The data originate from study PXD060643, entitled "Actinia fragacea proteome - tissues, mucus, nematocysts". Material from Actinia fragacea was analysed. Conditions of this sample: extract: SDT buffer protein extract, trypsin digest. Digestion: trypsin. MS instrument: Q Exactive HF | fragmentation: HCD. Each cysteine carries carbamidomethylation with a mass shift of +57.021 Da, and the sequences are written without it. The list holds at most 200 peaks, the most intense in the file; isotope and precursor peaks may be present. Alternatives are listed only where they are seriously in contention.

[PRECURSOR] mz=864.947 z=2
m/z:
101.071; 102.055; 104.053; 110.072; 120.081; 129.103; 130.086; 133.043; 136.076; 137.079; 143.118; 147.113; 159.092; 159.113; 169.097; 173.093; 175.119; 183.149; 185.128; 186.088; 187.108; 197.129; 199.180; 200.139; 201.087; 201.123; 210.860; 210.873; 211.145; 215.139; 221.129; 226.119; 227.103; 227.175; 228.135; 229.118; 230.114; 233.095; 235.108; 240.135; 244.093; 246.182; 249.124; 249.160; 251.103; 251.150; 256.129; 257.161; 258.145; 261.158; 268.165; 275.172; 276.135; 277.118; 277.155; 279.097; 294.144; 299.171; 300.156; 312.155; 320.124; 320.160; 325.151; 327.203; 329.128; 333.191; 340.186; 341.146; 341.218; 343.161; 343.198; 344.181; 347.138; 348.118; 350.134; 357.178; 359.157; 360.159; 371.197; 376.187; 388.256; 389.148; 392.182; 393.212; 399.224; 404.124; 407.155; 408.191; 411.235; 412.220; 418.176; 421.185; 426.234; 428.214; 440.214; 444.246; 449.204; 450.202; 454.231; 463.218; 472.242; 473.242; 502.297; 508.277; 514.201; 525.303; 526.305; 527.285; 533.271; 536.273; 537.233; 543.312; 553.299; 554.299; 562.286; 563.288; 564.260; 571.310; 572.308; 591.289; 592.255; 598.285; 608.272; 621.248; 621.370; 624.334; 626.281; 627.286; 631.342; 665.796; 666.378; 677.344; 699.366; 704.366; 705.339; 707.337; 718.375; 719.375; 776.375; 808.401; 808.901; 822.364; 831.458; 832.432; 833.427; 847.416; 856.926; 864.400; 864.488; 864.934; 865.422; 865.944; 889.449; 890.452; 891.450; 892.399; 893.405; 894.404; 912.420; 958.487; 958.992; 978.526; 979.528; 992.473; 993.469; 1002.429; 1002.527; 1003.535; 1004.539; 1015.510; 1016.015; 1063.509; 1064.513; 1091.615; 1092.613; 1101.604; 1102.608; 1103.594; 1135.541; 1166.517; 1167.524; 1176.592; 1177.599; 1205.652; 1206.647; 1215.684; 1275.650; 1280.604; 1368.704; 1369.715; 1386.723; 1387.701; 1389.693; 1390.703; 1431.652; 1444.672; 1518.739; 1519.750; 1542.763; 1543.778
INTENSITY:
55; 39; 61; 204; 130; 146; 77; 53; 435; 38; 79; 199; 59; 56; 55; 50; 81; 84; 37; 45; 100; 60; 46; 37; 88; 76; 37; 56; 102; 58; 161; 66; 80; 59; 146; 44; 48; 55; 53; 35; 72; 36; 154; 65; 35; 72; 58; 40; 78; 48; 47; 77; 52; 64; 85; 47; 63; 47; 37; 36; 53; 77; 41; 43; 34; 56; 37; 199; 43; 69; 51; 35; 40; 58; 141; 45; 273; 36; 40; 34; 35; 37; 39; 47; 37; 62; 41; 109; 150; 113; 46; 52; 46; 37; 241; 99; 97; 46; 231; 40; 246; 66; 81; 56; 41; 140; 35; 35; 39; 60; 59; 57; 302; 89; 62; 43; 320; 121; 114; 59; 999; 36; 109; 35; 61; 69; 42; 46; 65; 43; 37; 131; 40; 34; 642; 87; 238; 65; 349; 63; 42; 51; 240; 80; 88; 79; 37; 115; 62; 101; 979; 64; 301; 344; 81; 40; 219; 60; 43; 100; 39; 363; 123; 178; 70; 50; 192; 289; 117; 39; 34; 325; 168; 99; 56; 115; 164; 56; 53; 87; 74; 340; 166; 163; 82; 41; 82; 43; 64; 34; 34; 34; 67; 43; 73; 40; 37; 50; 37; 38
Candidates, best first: {"IPENVIAVADVAECTK": 0.99}
PTMs: only the fixed ones; Molecular formula: C74H125N19O26S; Explained intensity: 20%; Bonds covered: 14 of 15; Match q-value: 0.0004; Protein: Glycerol-3-phosphate dehydrogenase [NAD(+)] (LOC116306002, A0A6P8IWV4); Protein positions: 73-88; Neutral mass: 1727.879 Da
Explained peaks:
mz,ion
147.113,y1
408.191,y3
537.233,y4
608.272,y5
707.337,y6
822.364,y7
893.405,y8
992.473,y9
1063.509,y10
1176.592,y11
1275.650,y12
1389.693,y13
1518.739,y14
808.401,y15^2
211.145,b2
340.186,b3
454.231,b4
553.299,b5
666.378,b6
129.103,y1-18
130.086,y1-17
536.273,b5-17
183.149,a2
426.234,a4
525.303,a5
102.055,immonium E
133.043,immonium C(cam)
526.305,a5+i
554.299,b5+i
808.901,y15^2+i
894.404,y8+i
993.469,y9+i
1064.513,y10+i
1177.599,y11+i
1390.703,y13+i
1519.750,y14+i